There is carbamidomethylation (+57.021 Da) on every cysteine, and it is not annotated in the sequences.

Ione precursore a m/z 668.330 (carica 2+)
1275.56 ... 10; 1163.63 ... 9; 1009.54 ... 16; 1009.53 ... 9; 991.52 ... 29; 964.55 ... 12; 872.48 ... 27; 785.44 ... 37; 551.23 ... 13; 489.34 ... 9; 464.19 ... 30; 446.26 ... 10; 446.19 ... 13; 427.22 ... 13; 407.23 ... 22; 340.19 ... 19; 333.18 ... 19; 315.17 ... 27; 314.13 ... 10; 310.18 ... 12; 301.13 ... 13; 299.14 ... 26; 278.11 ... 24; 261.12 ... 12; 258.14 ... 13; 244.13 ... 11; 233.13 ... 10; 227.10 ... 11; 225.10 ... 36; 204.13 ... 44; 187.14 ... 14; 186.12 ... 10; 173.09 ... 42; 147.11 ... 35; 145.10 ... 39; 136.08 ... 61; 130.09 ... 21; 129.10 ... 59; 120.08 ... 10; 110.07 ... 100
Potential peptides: {"YYHSPELIEGK": "99%"}
PTMs: none; Share of listed intensity explained: 69%; Bonds covered: 7 of 10; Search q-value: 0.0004; Residues the ladder does not order: P5-L7
Ion assignments:
147.11 y1
204.13 y2
333.18 y3
446.26 y4
785.44 y7
1009.53 y9
464.19 b3
551.23 b4
129.10 y1-H2O
130.09 y1-NH3
186.12 y2-H2O
315.17 y3-H2O
991.52 y9-H2O
446.19 b3-H2O
299.14 a2
225.10 int HS
227.10 int PE
301.13 int YH
314.13 int SPE
340.19 int PEL
427.22 int SPEL
110.07 immonium H
136.08 immonium Y

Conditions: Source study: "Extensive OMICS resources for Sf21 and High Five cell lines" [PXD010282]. Organisms in this study: Spodoptera frugiperda and Trichoplusia ni. Recorded for this sample: strain: Sf21; material: cells; extract: tryptic peptides, high pH reversed-phase prefractionated; method: MaxQuant Andromeda peak list, HCD FTMS. The digesting enzyme was trypsin. The peak lists were processed by MaxQuant, which moves fragments of known charge to their 1+ m/z.